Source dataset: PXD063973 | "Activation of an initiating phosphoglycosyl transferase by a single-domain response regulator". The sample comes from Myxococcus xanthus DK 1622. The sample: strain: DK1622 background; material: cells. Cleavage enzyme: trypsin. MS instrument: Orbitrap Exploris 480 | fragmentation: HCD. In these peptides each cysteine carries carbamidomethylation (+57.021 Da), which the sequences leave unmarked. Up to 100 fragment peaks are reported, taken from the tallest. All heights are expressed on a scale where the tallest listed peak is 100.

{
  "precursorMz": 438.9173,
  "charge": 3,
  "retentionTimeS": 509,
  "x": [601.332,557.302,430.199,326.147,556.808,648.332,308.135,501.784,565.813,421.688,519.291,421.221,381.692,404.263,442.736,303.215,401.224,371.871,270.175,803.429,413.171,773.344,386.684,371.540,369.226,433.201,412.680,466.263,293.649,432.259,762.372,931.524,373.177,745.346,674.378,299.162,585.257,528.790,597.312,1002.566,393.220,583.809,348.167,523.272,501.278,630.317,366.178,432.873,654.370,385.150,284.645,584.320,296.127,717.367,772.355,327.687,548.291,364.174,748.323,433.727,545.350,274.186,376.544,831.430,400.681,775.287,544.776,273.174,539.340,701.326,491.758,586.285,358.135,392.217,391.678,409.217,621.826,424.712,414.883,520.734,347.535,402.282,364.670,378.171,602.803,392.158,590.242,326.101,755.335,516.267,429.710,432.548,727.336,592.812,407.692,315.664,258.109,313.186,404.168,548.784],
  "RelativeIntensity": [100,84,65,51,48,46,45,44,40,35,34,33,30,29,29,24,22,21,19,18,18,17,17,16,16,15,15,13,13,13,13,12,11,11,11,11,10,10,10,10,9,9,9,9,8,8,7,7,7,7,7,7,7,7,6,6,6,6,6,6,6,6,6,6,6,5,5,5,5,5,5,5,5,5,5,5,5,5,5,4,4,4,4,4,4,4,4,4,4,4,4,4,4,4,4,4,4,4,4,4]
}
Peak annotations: 601.332 = y10 2+; 557.302 = y9-NH3 2+; 556.808 = y9-H2O 2+; 501.784 = y8 2+; 565.813 = y9 2+; 303.215 = y2; 401.224 = y10 3+; 803.429 = y6; 466.263 = y7 2+; 432.259 = y3; 931.524 = y7; 674.378 = y5; 1002.566 = y8; 545.350 = y4; 273.174 = y4 2+; 592.812 = y10-NH3 2+; 313.186 = b3
Best candidate: LAQAKEELEKR
Probability: 0.99
Chemical formula: C56H99N17O19
Monoisotopic mass: 1313.7303 Da
Precursor mass error: -0.2 ppm
Intensity explained: 32%
Protein match: Chemotaxis protein MotB (MXAN_0855, Q1DE07)
Protein positions: 111-121
Species: Myxococcus xanthus
Observed mass: 1313.730 Da
Residues the ladder does not order: K10-R11